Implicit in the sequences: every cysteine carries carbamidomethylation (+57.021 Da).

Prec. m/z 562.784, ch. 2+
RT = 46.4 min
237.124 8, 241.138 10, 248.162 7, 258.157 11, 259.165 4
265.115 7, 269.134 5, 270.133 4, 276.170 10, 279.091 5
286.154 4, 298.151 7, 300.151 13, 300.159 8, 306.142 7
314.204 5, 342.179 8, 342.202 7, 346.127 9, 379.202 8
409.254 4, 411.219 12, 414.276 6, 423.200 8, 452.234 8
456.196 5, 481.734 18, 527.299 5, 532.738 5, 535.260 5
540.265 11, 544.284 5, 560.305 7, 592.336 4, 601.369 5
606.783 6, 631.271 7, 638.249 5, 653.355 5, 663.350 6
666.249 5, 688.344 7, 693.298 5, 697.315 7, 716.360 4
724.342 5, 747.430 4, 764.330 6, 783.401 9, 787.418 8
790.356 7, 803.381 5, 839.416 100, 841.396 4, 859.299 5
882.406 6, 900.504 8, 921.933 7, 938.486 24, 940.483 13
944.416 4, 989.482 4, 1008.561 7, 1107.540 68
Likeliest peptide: WVGELEYTK
Assignment confidence: 99%
Calculated monoisotopic mass: 1123.5550 Da
Matched intensity: 29%
Observed mass: 1123.553 Da
Order not fixed by the main ion series: G3-E4, T8-K9
Identified fragments: y(2) 248.16 | y(3) 411.22 | y(4) 540.27 | y(5) 653.36 | y(7) 839.42 | y(8) 938.49 | b(2) 286.15 | a(2) 258.16

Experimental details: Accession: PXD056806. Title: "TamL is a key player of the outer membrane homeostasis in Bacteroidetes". Biological source: Flavobacterium johnsoniae. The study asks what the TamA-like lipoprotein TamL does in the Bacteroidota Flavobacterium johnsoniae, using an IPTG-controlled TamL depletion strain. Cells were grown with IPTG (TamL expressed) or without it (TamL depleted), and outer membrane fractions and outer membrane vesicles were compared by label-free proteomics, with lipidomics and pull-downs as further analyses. Experimental condition: medium: CYE medium. The peptides come from proteins digested with trypsin. Acquisition instrument: timsTOF Pro.